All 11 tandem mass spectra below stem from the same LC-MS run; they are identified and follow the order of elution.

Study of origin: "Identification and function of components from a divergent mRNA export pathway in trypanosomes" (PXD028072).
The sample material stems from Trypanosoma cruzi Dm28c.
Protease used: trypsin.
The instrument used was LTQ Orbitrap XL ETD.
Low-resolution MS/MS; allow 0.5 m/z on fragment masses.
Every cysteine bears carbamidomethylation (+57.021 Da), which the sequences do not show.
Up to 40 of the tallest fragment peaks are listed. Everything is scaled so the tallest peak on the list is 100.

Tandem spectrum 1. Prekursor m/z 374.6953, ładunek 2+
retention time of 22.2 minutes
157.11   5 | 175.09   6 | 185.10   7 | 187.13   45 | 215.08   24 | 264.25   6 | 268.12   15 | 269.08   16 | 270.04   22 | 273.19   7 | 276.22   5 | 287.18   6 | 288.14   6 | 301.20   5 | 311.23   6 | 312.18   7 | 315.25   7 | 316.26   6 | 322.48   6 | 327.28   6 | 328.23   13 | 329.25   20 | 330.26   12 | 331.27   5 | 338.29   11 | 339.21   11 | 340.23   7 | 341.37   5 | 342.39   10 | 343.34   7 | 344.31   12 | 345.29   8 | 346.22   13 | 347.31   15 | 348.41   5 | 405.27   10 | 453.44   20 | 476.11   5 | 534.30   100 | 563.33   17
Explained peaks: y2 at 276.22 | y3 at 405.27 | y5 at 563.33 | b3 at 287.18 | b4 at 344.31 | b3-18 at 269.08 | b3-17 at 270.04 | b4-17 at 327.28
Rank 1: KGTGEEK
How sure: 90%
PTMs: none
Calculated monoisotopic mass: 747.3763 Da
Explained intensity: 18%

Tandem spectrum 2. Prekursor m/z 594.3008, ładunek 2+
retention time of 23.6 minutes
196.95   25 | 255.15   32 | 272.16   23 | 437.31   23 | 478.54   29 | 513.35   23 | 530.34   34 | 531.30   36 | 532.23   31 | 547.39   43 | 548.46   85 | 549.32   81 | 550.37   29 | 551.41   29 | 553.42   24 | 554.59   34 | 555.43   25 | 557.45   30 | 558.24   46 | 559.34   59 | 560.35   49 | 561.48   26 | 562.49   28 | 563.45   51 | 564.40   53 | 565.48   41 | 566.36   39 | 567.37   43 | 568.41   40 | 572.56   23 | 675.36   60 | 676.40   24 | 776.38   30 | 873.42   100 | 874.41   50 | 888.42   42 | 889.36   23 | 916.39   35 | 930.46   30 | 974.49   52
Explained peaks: y2 at 272.16 | y4 at 531.30 | y6 at 675.36 | y7 at 776.38 | y8 at 873.42 | y8(2+) at 437.31 | y9 at 974.49 | b9 at 916.39 | b5 or y4-18 at 513.35 | y6 iso1 at 676.40 | y8 iso1 at 874.41
Rank 1: GRTPTSGCVPR
How sure: 99%
PTMs: only the fixed ones
Calculated monoisotopic mass: 1186.5877 Da
Explained intensity: 29%

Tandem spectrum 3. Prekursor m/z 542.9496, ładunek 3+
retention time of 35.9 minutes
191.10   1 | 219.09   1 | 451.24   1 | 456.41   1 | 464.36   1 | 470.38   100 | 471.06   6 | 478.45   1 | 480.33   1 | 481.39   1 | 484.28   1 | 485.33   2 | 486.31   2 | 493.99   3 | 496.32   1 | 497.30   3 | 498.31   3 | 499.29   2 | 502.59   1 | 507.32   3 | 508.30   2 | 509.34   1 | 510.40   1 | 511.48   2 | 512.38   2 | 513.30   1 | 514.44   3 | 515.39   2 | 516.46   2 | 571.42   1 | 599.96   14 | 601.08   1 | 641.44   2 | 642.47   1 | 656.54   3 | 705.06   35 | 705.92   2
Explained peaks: y7(2+) at 471.06 | y10(2+) at 599.96 | y11(2+) at 656.54 | y12(2+) at 705.06 | y12(3+) at 470.38 | y13(3+) at 493.99
Rank 1: FAPLGLSNTEEHRR
How sure: 90%
PTMs: none
Calculated monoisotopic mass: 1625.8274 Da
Explained intensity: 77%

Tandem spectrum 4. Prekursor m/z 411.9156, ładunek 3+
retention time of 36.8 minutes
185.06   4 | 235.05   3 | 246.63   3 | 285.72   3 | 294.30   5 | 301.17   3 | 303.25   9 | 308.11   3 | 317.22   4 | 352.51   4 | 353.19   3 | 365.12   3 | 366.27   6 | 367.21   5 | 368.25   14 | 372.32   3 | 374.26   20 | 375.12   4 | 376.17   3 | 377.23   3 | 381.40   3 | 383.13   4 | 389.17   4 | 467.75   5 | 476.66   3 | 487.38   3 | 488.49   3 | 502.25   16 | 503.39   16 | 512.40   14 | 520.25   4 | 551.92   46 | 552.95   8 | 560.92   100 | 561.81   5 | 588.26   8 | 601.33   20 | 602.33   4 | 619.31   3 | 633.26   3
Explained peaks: y4 at 389.17 | y5 at 502.25 | y6 at 601.33 | y6(2+) at 301.17 | y10(2+) at 512.40 | y11(2+) at 560.92 | y11(3+) at 374.26 | b5 at 520.25 | b6 at 633.26 | y11-18(2+) at 551.92 | y6 iso1 at 602.33
Rank 1: LPAHTIVLNAGK
How sure: 99%
PTMs: none
Calculated monoisotopic mass: 1232.7241 Da
Explained intensity: 63%

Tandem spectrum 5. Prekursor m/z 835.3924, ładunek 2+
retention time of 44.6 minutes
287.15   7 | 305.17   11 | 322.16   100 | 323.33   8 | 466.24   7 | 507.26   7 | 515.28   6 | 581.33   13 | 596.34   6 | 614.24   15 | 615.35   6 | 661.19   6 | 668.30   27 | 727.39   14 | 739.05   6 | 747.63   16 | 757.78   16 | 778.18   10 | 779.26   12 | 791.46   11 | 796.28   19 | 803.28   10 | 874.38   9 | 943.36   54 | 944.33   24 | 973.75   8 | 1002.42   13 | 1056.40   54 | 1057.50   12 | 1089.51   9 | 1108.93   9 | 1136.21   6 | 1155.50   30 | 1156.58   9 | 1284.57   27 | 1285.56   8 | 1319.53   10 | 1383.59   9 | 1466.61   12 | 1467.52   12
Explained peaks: y4 at 466.24 | y5 at 581.33 | y6 at 668.30 | y7 at 796.28 | y8 at 943.36 | y9 at 1056.40 | y10 at 1155.50 | y11 at 1284.57 | y12 at 1383.59 | b3 at 287.15 | b5 at 515.28 | b6 at 614.24 | b7 at 727.39 | b8 at 874.38 | b9 at 1002.42 | b10 at 1089.51 | b12 at 1319.53 | b13 at 1466.61 | y7-17 at 779.26 | b6-18 at 596.34 | b6 iso1 at 615.35 | y8 iso1 at 944.33 | y9 iso1 at 1057.50 | y10 iso1 at 1156.58 | y11 iso1 at 1285.56 | b13 iso1 at 1467.52
Rank 1: SAQVEVIM[Oxidation]QSDDFGK
How sure: 99%
PTMs: oxidation on M8
Calculated monoisotopic mass: 1668.7665 Da
Explained intensity: 65%

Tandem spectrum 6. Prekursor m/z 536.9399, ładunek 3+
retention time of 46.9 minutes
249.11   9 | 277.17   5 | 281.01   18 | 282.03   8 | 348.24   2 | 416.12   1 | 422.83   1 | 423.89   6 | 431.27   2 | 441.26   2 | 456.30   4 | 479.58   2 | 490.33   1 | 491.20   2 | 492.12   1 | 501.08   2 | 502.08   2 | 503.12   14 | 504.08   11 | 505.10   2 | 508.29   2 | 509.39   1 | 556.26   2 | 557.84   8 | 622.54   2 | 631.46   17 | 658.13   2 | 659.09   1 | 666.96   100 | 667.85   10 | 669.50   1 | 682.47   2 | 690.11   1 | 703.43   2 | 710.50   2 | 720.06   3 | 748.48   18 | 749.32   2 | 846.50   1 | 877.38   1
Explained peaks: y4 at 456.30 | y9(2+) at 557.84 | y10(2+) at 631.46 | y11(2+) at 666.96 | y12(2+) at 748.48 | b2 at 277.17 | b3 at 348.24 | a2 at 249.11
Rank 1: IYAFYDNEHPLVK
How sure: 99%
PTMs: none
Calculated monoisotopic mass: 1607.7984 Da
Explained intensity: 59%

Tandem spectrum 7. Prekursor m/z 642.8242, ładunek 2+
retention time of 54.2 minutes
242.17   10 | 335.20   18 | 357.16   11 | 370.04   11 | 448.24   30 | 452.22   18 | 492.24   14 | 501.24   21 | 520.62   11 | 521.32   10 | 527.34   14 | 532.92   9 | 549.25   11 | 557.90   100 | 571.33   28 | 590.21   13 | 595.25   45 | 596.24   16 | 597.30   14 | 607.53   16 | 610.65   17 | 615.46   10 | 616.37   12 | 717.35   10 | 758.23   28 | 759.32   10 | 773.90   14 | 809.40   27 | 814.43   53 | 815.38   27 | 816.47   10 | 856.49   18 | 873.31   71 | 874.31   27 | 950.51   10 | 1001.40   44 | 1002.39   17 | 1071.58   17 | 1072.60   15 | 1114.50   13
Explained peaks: y2 at 335.20 | y3 at 448.24 | y4 at 595.25 | y5 at 758.23 | y6 at 873.31 | y7 at 1001.40 | y7(2+) at 501.24 | y8 at 1114.50 | y8(2+) at 557.90 | y9(2+) at 607.53 | b5 at 527.34 | b8 at 950.51 | a7 at 809.40 | y4 iso1 at 596.24 | y5 iso1 at 759.32 | y6 iso1 at 874.31 | y7 iso1 at 1002.39
Rank 1: AVIQDYFICR
How sure: 99%
PTMs: only the fixed ones
Calculated monoisotopic mass: 1283.6332 Da
Explained intensity: 58%

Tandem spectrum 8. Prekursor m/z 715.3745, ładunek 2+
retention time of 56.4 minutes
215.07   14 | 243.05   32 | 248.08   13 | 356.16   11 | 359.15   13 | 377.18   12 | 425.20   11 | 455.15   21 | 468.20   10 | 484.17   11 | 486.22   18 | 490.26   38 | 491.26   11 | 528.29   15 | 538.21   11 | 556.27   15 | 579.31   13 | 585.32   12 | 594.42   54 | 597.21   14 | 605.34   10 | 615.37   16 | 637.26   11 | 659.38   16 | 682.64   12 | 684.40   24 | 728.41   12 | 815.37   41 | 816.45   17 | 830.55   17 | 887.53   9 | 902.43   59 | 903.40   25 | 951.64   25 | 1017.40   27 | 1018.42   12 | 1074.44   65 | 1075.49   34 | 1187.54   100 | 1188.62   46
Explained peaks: y2 at 248.08 | y3 at 377.18 | y4 at 490.26 | y5 at 605.34 | y7 at 815.37 | y8 at 902.43 | y9 at 1017.40 | y10 at 1074.44 | y10(2+) at 538.21 | y11 at 1187.54 | y11(2+) at 594.42 | b2 at 243.05 | b3 at 356.16 | b5 at 528.29 | b6 at 615.37 | b7 at 728.41 | y3-18 at 359.15 | y11-18(2+) at 585.32 | b6-18 at 597.21 | a2 at 215.07 | y4 iso1 at 491.26 | y7 iso1 at 816.45 | y8 iso1 at 903.40 | y9 iso1 at 1018.42 | y10 iso1 at 1075.49 | y11 iso1 at 1188.62
Rank 1: IELGDSLPDLETK
How sure: 99%
PTMs: none
Calculated monoisotopic mass: 1428.7348 Da
Explained intensity: 77%

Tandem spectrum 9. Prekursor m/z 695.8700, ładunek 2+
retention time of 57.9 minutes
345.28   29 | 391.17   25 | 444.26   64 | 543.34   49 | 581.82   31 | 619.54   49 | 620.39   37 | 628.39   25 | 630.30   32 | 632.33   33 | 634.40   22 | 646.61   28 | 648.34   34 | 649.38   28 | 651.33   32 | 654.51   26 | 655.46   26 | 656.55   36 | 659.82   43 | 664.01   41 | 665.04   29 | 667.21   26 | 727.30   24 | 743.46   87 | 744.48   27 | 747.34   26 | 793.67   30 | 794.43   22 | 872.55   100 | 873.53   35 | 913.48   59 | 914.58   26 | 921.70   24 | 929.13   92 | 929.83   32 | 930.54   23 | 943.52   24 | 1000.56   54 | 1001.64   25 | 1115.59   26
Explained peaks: y3 at 345.28 | y4 at 444.26 | y5 at 543.34 | y6 at 656.55 | y7 at 743.46 | y8 at 872.55 | y9 at 943.52 | y10 at 1000.56 | y11 at 1115.59 | b4 at 391.17 | b7 at 648.34 | b7-18 at 630.30 | y7 iso1 at 744.48 | y8 iso1 at 873.53 | y10 iso1 at 1001.64
Rank 1: FGADGAESLVVGLR
How sure: 99%
PTMs: none
Calculated monoisotopic mass: 1389.7252 Da
Explained intensity: 44%

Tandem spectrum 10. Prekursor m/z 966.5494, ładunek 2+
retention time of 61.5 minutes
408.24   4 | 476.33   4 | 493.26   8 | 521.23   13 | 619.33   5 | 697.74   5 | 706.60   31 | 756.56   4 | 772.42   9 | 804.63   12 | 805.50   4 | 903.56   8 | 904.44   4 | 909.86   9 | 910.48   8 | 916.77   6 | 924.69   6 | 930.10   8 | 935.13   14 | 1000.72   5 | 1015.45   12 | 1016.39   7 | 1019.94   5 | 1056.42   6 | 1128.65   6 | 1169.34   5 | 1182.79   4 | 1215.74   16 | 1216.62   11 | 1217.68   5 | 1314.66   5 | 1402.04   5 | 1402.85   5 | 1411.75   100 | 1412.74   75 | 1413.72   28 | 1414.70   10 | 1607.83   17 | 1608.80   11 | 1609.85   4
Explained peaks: y7 at 772.42 | y9 at 1015.45 | y10 at 1128.65 | y11 at 1215.74 | y12 at 1314.66 | y13 at 1411.75 | y13(2+) at 706.60 | y15 at 1607.83 | y15(2+) at 804.63 | y17(2+) at 909.86 | b5 at 521.23 | a5 at 493.26 | y9 iso1 at 1016.39 | y11 iso1 at 1216.62 | y13 iso1 at 1412.74 | y15 iso1 at 1608.80
Rank 1: LPNPVPVSLNESQLGVLR
How sure: 90%
PTMs: none
Calculated monoisotopic mass: 1931.0840 Da
Explained intensity: 68%

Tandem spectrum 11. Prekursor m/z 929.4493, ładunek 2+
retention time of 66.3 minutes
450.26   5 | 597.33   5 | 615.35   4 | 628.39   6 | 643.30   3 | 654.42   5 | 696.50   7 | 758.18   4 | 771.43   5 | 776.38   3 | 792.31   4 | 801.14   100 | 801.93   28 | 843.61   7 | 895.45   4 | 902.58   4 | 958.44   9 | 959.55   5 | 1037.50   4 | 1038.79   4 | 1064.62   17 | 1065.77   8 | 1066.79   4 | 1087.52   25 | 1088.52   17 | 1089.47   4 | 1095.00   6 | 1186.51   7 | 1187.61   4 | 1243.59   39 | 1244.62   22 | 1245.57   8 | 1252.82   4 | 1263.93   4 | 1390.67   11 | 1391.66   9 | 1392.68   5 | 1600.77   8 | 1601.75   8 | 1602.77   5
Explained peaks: y6 at 696.50 | y7 at 843.61 | y8 at 958.44 | y9 at 1087.52 | y10 at 1186.51 | y11 at 1243.59 | y12 at 1390.67 | y14 at 1600.77 | y14(2+) at 801.14 | b5 at 615.35 | b7 at 771.43 | b4-18 at 450.26 | b5-18 at 597.33 | b6-18 at 654.42 | y8 iso1 at 959.55 | y9 iso1 at 1088.52 | y10 iso1 at 1187.61 | y11 iso1 at 1244.62 | y12 iso1 at 1391.66 | y14 iso1 at 1601.75
Rank 1: EQPLFGVEDFSEYVAK
How sure: 99%
PTMs: none
Calculated monoisotopic mass: 1856.8832 Da
Explained intensity: 70%